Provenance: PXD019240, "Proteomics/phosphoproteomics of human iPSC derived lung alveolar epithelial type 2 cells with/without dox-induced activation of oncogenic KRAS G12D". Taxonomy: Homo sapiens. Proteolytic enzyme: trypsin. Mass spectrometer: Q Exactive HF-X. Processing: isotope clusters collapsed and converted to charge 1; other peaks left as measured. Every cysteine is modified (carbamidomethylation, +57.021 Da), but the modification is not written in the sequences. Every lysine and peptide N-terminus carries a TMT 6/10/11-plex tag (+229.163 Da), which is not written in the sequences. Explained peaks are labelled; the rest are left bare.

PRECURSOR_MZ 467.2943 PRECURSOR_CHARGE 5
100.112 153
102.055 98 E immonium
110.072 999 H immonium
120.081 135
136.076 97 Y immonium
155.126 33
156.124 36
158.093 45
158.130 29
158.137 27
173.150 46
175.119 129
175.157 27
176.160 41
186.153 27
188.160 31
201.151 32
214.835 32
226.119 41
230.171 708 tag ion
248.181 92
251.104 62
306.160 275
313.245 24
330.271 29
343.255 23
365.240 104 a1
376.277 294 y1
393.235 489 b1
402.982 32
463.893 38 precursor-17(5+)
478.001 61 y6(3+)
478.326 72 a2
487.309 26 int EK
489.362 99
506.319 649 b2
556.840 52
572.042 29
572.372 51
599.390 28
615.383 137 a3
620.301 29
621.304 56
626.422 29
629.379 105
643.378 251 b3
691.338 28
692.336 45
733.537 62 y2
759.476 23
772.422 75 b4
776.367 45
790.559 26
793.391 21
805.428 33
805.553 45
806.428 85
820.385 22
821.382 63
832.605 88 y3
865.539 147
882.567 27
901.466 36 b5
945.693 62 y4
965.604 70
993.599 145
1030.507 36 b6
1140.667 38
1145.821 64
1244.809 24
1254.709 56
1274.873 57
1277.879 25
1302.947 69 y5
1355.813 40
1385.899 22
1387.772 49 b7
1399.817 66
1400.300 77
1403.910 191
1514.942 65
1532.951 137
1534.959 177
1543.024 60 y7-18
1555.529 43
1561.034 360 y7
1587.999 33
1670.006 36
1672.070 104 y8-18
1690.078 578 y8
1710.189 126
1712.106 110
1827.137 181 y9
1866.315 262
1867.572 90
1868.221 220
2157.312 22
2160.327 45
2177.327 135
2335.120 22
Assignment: YLHEEEKIVKK (almost certain, 99%)
Mods: only the fixed ones
Calculated mass: 2331.4337 Da
Mass error: +0.6 ppm
Matched intensity: 54%
Bonds covered: 10 of 10
Source protein: Sickle tail protein homolog (KIAA1217, Q5T5P2)
Taxon: Homo sapiens
Residues the ladder does not order: none